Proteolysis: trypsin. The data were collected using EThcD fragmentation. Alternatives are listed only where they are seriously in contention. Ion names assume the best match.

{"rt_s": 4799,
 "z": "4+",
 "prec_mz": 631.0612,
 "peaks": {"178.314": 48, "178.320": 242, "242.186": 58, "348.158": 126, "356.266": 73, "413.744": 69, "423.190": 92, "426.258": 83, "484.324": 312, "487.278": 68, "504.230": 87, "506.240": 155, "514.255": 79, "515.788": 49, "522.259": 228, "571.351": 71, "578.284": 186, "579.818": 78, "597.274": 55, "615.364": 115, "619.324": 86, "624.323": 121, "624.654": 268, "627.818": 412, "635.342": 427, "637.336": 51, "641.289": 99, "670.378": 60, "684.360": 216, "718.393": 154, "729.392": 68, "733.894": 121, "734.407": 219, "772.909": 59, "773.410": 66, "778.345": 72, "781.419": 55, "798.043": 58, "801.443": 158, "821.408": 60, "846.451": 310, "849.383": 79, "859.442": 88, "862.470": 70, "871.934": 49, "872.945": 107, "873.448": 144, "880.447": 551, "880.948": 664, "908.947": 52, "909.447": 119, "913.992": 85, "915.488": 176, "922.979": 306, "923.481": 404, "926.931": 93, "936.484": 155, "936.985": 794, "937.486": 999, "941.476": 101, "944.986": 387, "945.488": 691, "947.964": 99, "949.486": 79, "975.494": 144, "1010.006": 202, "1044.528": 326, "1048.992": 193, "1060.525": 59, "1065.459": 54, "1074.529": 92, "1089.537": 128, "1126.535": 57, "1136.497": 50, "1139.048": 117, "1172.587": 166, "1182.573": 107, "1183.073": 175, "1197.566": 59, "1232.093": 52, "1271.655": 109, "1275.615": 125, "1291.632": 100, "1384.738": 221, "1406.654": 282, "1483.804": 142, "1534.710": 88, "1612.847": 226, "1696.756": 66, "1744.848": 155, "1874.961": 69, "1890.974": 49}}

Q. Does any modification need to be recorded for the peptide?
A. No modifications to list.

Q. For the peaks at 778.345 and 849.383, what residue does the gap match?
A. It works out to 71.038, which fits alanine (A) (residue mass 71.037).

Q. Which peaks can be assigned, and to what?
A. 413.744: z_7++ | 426.258: z_4 | 487.278: z_8++ | 504.230: c_4 | 515.788: z_9++ | 579.818: z_11++ | 637.336: z_12++ | 641.289: c_5 | 670.378: z_6 | 729.392: z_14++ | 772.909: z_15++ | 773.410: z_15++ M+1 | 778.345: c_6 | 798.043: z_22+++ | 849.383: c_7 | 872.945: z_17++ | 873.448: z_17++ M+1 | 926.931: c_17++ | 941.476: z_18++ | 949.486: y_18++ | 1010.006: z_19++ | 1048.992: c_19++ | 1065.459: c_9 | 1074.529: z_20++ | 1136.497: c_10 | 1139.048: z_21++ | 1182.573: c_22++ | 1183.073: c_22++ M+1 | 1271.655: y_12-H2O | 1384.738: y_13-H2O | 1696.756: c_16

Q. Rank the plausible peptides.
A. IDEEHHAESALDAGGFRFPAPVR
Estimated probability: 0.99
Looks chimeric with: KLPQMWNEQVIVEM(+15.99)K [z=3] - 242.186: b_2 | 423.190: y_3 | 522.259: y_4 | 635.342: y_5 | 734.407: y_6 | 862.470: y_7 | 1291.632: y_10